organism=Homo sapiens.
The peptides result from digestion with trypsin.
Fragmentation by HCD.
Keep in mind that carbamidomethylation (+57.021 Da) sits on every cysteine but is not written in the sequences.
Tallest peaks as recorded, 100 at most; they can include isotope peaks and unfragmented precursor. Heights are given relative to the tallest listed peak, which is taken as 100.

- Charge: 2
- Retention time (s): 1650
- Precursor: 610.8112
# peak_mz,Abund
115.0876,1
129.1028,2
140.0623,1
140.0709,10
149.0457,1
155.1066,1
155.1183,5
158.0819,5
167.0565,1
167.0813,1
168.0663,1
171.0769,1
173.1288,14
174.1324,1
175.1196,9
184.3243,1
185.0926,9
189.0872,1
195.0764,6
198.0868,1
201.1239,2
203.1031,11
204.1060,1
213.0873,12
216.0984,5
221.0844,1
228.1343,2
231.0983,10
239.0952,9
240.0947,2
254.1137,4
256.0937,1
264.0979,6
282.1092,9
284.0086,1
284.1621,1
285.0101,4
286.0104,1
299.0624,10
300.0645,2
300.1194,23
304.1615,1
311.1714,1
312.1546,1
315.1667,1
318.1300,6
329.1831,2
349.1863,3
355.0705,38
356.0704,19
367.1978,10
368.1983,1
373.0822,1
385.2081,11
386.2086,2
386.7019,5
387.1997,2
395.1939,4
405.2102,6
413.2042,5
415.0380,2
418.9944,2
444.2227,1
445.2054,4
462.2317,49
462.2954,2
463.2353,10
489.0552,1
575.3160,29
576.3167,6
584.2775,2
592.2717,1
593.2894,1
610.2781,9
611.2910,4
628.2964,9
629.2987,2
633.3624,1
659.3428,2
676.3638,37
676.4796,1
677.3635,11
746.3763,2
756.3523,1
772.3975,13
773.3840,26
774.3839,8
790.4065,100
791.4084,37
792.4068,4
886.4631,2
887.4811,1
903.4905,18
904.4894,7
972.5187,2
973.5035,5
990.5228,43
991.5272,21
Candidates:
* ETSINTLGTER	0.99
PTMs: none | Formula: C49H85N15O21 | Calculated mass: 1219.6044 Da | Mass error: +2.8 ppm | Share of listed intensity explained: 72% | Bonds covered: 9 of 10 | Protein: G patch domain-containing protein 2-like (GPATCH2L, Q9NWQ4) | Location: 329-339 | Species: Homo sapiens
Identified fragments: 171.0769: internal-TS-H2O | 173.1288: internal-SI-CO | 174.1324: internal-SI-CO M+1 | 175.1196: y1 | 189.0872: internal-TS | 198.0868: internal-NT-H2O | 201.1239: internal-SI | 203.1031: a2 | 204.1060: a2 M+1 | 213.0873: b2-H2O | 216.0984: internal-NT | 228.1343: internal-IN | 231.0983: b2 | 300.1194: b3-H2O | 304.1615: y2 | 311.1714: internal-INT-H2O | 315.1667: internal-SIN | 318.1300: b3 | 329.1831: internal-INT | 386.7019: y7-H2O^2+ | 387.1997: y3-H2O | 405.2102: y3 | 413.2042: b4-H2O | 444.2227: y4-H2O | 445.2054: y4-NH3 | 462.2317: y4 | 463.2353: y4 M+1 | 575.3160: y5 | 576.3167: y5 M+1 | 628.2964: b6-H2O | 629.2987: b6-H2O M+1 | 659.3428: y6-NH3 | 676.3638: y6 | 677.3635: y6 M+1 | 772.3975: y7-H2O | 773.3840: y7-NH3 | 774.3839: y7-NH3 M+1 | 790.4065: y7 | 791.4084: y7 M+1 | 792.4068: y7 M+2 | 886.4631: y8-NH3 | 903.4905: y8 | 904.4894: y8 M+1 | 972.5187: y9-H2O | 973.5035: y9-NH3 | 990.5228: y9 | 991.5272: y9 M+1